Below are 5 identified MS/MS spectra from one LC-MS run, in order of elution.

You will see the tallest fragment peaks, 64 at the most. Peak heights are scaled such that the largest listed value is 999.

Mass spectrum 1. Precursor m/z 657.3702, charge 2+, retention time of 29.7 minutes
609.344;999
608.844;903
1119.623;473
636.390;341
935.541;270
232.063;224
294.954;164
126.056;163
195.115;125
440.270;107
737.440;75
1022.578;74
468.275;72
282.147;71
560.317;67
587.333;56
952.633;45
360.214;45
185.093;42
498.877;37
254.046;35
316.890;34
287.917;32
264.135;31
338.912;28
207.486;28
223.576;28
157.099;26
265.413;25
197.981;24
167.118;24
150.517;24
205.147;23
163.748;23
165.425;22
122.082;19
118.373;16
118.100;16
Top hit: PPPSPTTPVPAPR (prob. 99%)
Modified residues: none
Elemental formula: C60H96N16O17
Explained intensity: 78%
Peak assignments:
int PS-CO	157.099
a2	167.118
int PS	185.093
b2	195.115
int PPS-H2O	264.135
int PPS	282.147
y7-H2O 2+	360.214
y4	440.270
y9 2+	468.275
y11 2+	560.317
y12 2+	608.844
y12 2+ iso1	609.344
y6	636.390
y7	737.440
y9	935.541
y10	1022.578
y11	1119.623

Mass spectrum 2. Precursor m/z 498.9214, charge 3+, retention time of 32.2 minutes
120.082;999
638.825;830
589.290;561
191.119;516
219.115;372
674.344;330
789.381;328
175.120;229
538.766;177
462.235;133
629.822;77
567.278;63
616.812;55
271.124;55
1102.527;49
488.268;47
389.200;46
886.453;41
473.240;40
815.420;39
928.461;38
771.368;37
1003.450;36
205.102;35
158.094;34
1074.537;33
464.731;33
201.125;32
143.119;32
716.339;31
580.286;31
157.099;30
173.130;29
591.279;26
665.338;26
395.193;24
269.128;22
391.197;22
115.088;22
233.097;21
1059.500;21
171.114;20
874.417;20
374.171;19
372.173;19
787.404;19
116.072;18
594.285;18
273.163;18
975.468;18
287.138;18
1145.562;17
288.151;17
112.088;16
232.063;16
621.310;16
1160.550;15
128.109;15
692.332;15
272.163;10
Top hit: FAVTMRPTEASER (prob. 99%)
Modified residues: none
Elemental formula: C63H103N19O21S
Explained intensity: 89%
Peak assignments:
Imm-R-NH3	112.088
Imm-F	120.082
int AV-CO	143.119
y1-NH3	158.094
int AV	171.114
int VT-CO	173.130
y1	175.120
a2	191.119
int VT	201.125
int TM-CO	205.102
b2	219.115
int TM	233.097
int AVT	272.163
y2-NH3	287.138
int MR	288.151
y3-NH3	374.171
int TMR	389.200
y3	391.197
y7 2+	395.193
y4	462.235
y8-NH3 2+	464.731
y8 2+	473.240
int VTMR	488.268
y9 2+	538.766
y10-H2O 2+	580.286
y10 2+	589.290
y5	591.279
y11-H2O 2+	629.822
y11 2+	638.825
y12-H2O 2+	665.338
y12 2+	674.344
y6	692.332
y7-H2O	771.368
y7	789.381
y8-NH3	928.461
y9-NH3	1059.500
y10-NH3	1160.550

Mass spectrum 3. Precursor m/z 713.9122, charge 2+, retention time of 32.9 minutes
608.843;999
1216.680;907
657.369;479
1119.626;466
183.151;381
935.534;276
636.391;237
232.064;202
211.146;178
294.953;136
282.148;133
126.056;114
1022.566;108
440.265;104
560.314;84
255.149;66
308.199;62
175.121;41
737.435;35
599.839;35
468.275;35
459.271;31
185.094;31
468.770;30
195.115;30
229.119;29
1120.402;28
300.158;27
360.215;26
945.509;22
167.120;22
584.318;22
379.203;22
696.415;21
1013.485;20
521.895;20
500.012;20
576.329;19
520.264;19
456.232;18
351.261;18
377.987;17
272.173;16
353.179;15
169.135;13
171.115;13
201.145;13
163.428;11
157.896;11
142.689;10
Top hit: LPPPSPTTPVPAPR (prob. 99%)
Modified residues: none
Elemental formula: C66H107N17O18
Explained intensity: 85%
Peak assignments:
int PP-CO	167.120
y1	175.121
a2	183.151
int PS	185.094
int PP	195.115
b2	211.146
y2-NH3	255.149
y2	272.173
int PPS	282.148
int PTT	300.158
b3	308.199
y7-H2O 2+	360.215
int PPPS	379.203
y4	440.265
y9-H2O 2+	459.271
y9 2+	468.275
y11 2+	560.314
y12-H2O 2+	599.839
y12 2+	608.843
y6	636.391
y13 2+	657.369
y7	737.435
y9	935.534
y10	1022.566
y11	1119.626
y12	1216.680

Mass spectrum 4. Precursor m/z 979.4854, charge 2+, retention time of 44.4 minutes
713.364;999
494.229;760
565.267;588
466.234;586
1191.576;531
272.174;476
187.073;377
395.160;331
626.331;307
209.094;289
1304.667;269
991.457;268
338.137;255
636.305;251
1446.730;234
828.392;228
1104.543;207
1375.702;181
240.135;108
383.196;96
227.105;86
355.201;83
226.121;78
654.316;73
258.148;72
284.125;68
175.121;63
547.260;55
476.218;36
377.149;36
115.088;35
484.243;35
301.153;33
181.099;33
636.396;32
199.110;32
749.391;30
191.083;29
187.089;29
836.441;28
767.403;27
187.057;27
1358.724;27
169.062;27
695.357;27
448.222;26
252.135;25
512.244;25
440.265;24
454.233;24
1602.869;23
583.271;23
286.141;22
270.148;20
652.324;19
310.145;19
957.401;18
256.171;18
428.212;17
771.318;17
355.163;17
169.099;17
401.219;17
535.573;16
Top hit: EPEGVAALSLYDSPQEPR (prob. 99%)
Modified residues: none
Elemental formula: C85H132N22O31
Explained intensity: 83%
Peak assignments:
int EG-H2O	169.062
y1	175.121
int EG	187.073
a2	199.110
b2-H2O	209.094
int PQ	226.121
b2	227.105
y2	272.174
int PEG	284.125
int EGV	286.141
b3-H2O	338.137
int PQE	355.163
int PEGV	383.196
b4-H2O	395.160
y3	401.219
int PEGVA	454.233
a5	484.243
b5-H2O	494.229
b5	512.244
b6-H2O	565.267
y5	626.331
b7-H2O	636.305
b7	654.316
y6-H2O	695.357
y6	713.364
b8-H2O	749.391
b8	767.403
y7	828.392
y8	991.457
y9	1104.543
y10	1191.576
y11	1304.667
y12	1375.702
y13	1446.730

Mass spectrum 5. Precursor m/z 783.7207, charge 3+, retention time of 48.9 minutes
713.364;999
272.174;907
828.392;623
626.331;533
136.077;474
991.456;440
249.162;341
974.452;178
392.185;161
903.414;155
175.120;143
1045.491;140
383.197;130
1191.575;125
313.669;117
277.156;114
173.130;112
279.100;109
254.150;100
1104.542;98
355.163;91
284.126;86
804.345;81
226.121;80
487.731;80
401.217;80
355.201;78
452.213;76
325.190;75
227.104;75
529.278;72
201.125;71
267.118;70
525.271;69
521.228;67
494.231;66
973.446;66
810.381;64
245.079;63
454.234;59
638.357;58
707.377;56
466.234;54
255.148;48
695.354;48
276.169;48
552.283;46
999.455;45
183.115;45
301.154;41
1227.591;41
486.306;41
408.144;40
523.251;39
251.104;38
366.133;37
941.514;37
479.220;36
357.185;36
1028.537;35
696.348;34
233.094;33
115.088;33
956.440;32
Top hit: IYDEPEGVAALSLYDSPQEPR (prob. 99%)
Modified residues: none
Elemental formula: C104H157N25O37
Explained intensity: 86%
Peak assignments:
Imm-Y	136.077
int LS-CO	173.130
y1	175.120
int LS-H2O	183.115
int LS	201.125
int PQ	226.121
int EP	227.104
int DE	245.079
a2	249.162
int YD-CO	251.104
y2-NH3	255.148
y2	272.174
b2	277.156
int YD	279.100
int PEG	284.126
y5 2+	313.669
int PQE	355.163
y6 2+	357.185
int YDS	366.133
int PEGV	383.197
b3	392.185
y3	401.217
int YDE	408.144
int PEGVA	454.234
int SLYD	479.220
b4	521.228
int PEGVAA	525.271
y4	529.278
y5	626.331
y6-H2O	695.354
y6	713.364
b7	804.345
y7-H2O	810.381
y7	828.392
b8	903.414
b9-H2O	956.440
y8-H2O	973.446
b9	974.452
y8	991.456
b10	1045.491
y9	1104.542
y10	1191.575
b12-H2O	1227.591

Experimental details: Source organism: Homo sapiens. Fragmentation by HCD.